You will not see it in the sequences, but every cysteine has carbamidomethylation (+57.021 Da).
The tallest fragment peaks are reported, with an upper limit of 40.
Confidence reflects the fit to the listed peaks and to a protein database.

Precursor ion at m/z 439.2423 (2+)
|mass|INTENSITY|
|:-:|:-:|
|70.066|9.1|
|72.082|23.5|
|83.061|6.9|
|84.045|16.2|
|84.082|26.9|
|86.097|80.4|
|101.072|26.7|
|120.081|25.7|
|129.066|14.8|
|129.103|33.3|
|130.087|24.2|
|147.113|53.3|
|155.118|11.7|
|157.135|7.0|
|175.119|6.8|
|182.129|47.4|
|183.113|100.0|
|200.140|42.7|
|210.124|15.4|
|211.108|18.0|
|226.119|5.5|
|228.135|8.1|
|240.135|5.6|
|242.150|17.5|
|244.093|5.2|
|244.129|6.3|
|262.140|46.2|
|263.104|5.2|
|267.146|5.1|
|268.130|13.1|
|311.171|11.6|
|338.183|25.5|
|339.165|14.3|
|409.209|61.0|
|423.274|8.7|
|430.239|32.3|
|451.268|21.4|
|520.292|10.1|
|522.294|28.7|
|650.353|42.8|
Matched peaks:
mz,ion
147.113,y1
262.140,y2
409.209,y3
522.294,y4
650.353,y6
228.135,b2
129.103,y1-H2O
130.087,y1-NH3
244.129,y2-H2O
210.124,b2-H2O
211.108,b2-NH3
267.146,b3-H2O
268.130,b3-NH3
338.183,b4-H2O
339.165,b4-NH3
451.268,b5-H2O
101.072,a1
200.140,a2
430.239,parent-H2O^2
129.066,internal GA
242.150,internal GAI
263.104,internal FD
72.082,V immonium
84.045,Q-NH3 immonium
84.082,K-NH3 immonium
86.097,L/I immonium
120.081,F immonium
Ranked matches:
- QVGAIFDK (99%)
Chemical formula: C40H64N10O12
Error: -0.5 ppm
Explained intensity: 76%
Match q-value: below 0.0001
Protein match: VWFA domain-containing protein (FUG_LOCUS580742, A0A2H3HRR0)
Residues: 108-115
Species: Gibberella zeae
Observed mass: 876.470 Da

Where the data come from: The sample was obtained from Fusarium graminearum. The study characterises heat shock-induced stress granule-like structures in the wheat pathogen Fusarium graminearum, using purification followed by RNA-seq and proteomics. Proteins in the stress granule-enriched fraction were compared with whole-cell lysate under heat shock to find putative stress granule components, such as the mRNA export factor FgYra1. The sample: extract: stress granule-enriched fraction. The proteins underwent trypsin digestion. Acquisition was done on Q Exactive.